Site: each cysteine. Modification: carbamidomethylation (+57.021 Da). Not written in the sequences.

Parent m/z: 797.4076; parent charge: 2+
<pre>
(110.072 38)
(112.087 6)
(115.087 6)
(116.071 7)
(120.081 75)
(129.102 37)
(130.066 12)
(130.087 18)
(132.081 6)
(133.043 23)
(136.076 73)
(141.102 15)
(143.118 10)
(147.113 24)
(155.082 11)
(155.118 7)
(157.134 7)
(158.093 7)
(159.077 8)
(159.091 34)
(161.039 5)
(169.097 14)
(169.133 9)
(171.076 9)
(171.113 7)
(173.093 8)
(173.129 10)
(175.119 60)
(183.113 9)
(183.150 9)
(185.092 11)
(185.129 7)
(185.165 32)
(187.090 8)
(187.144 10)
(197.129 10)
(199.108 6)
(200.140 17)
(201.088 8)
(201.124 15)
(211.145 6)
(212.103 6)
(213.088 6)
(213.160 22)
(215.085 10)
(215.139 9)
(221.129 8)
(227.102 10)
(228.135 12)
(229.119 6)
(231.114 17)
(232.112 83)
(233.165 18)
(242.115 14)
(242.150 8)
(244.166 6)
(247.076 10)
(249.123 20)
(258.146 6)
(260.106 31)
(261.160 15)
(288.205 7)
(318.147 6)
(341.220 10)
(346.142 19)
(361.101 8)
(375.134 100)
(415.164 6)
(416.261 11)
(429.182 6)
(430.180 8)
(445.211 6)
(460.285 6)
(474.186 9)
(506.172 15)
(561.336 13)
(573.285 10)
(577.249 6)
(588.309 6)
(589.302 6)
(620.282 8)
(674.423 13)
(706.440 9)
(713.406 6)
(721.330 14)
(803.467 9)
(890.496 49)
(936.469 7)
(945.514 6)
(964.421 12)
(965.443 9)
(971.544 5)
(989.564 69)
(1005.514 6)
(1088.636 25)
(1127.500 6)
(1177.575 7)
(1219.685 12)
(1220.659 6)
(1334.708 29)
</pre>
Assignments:
y1	175.119
y2	288.205
y4	460.285
y5	561.336
y6	674.423
y7	803.467
y8	890.496
y9	989.564
y10	1088.636
y11	1219.685
y12	1334.708
b2	260.106
b3	375.134
b4	506.172
y1-NH3	158.093
y9-H2O	971.544
a1	133.043
a2	232.112
internal VDM	346.142
internal VDMV	445.211
immonium R-NH3	112.087
Matches:
  CVDMVVSELTATIR 0.99
Mass error: +6.5 ppm
Matched intensity: 37%
Backbone bonds with an ion: 11 of 13
Residues whose order the peaks leave open: C1-V2, A11-T12

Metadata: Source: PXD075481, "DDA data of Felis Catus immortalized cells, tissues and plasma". The sample was obtained from Felis catus. The sample: material: brain tissue; health: healthy. Proteins were subjected to digestion with trypsin. Run on Q Exactive HF, fragmented with HCD.